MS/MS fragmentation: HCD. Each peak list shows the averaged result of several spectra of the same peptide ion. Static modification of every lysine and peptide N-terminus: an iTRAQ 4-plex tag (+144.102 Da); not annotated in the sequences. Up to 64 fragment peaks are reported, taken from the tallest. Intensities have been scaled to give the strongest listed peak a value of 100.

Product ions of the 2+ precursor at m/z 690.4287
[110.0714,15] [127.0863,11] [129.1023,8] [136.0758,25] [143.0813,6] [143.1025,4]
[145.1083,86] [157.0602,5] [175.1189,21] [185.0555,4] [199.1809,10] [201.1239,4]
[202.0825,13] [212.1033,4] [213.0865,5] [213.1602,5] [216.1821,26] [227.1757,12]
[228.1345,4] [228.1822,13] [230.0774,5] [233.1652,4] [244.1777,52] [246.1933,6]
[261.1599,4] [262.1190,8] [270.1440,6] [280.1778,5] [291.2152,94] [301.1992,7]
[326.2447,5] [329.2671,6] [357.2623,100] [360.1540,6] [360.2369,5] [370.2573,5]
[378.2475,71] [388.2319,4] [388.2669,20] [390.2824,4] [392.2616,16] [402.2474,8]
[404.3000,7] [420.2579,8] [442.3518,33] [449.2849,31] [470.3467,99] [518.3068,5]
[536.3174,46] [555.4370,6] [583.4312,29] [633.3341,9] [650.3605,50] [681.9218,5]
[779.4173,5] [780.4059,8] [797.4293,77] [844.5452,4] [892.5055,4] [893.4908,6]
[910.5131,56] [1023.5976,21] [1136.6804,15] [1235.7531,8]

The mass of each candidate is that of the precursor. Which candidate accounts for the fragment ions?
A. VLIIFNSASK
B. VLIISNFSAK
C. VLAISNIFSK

The answer is A. Tally of matched b and y ions: 14 for A, 10 for B and 6 for C.

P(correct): 0.99
Peaks accounted for: y_1 291.2152; y_2 378.2475; y_3 449.2849; y_4 536.3174; y_5 650.3605; y_6 797.4293; y_7 910.5131; y_8 1023.5976; y_9 1136.6804; b_1 244.1777; b_2 357.2623; b_3 470.3467; b_4 583.4312; b_6 844.5452; y_2-H2O 360.2369; y_4-H2O 518.3068; y_5-NH3 633.3341; y_6-H2O 779.4173; y_6-NH3 780.4059; y_7-H2O 892.5055; y_7-NH3 893.4908; a_1 216.1821; a_2 329.2671; a_3 442.3518; a_4 555.4370; p-NH3^2 681.9218; internal-LI-CO 199.1809; internal-NS 202.0825; internal-LI 227.1757; internal-IF-CO 233.1652; internal-IF 261.1599; internal-FN 262.1190; internal-NSAS 360.1540; cleaved tag 145.1083